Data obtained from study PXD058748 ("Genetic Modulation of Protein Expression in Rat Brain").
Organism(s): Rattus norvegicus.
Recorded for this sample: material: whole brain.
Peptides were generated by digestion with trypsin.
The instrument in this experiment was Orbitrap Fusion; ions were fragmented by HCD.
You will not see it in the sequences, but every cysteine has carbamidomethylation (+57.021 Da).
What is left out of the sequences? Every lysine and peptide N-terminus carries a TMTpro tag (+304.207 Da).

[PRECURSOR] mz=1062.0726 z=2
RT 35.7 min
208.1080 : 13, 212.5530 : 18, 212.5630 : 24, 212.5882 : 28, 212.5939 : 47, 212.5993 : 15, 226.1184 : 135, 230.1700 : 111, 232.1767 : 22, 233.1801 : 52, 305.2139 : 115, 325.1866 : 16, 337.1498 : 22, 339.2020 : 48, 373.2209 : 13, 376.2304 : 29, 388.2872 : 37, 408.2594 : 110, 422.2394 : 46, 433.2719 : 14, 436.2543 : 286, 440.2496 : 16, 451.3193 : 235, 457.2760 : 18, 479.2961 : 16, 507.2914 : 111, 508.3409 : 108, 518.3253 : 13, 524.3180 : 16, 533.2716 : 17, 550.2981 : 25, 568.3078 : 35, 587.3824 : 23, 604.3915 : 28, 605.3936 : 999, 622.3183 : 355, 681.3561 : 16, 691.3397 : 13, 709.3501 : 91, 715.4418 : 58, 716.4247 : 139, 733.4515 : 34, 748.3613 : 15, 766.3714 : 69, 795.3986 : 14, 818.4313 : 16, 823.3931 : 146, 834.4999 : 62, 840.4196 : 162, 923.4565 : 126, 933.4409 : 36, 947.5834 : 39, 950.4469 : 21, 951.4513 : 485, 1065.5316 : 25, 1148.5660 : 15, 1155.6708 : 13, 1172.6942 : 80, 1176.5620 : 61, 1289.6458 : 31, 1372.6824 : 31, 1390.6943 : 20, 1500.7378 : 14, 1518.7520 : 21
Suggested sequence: MADSGGQPQLTQPGK (confidence 0.99)
Mods: only the fixed ones
Formula: C78[13C]14H153N21[15N]4O29S
Intensity explained: 83%
Protein match: Protein NDRG2 (Ndrg2, Q8VBU2)
Protein positions: 288-302
Protein's organism: Rattus norvegicus
Ions assigned: 226.1184 [int(QP)]; 305.2139 [whole tag]; 339.2020 [int(PQL)]; 408.2594 [a1]; 436.2543 [b1]; 440.2496 [int(PQLT)]; 451.3193 [y1]; 479.2961 [a2]; 507.2914 [b2]; 508.3409 [y2]; 568.3078 [int(PQLTQ)]; 587.3824 [y3-H2O]; 605.3936 [y3]; 622.3183 [b3]; 681.3561 [a4]; 691.3397 [b4-H2O]; 709.3501 [b4]; 715.4418 [y4-H2O]; 716.4247 [y4-NH3]; 733.4515 [y4]; 748.3613 [b5-H2O]; 766.3714 [b5]; 795.3986 [a6]; 823.3931 [b6]; 834.4999 [y5]; 923.4565 [a7]; 933.4409 [b7-H2O]; 947.5834 [y6]; 951.4513 [b7]; 1148.5660 [a9]; 1155.6708 [y8-NH3]; 1172.6942 [y8]; 1176.5620 [b9]; 1289.6458 [b10]; 1372.6824 [b11-H2O]; 1390.6943 [b11]; 1500.7378 [b12-H2O]; 1518.7520 [b12]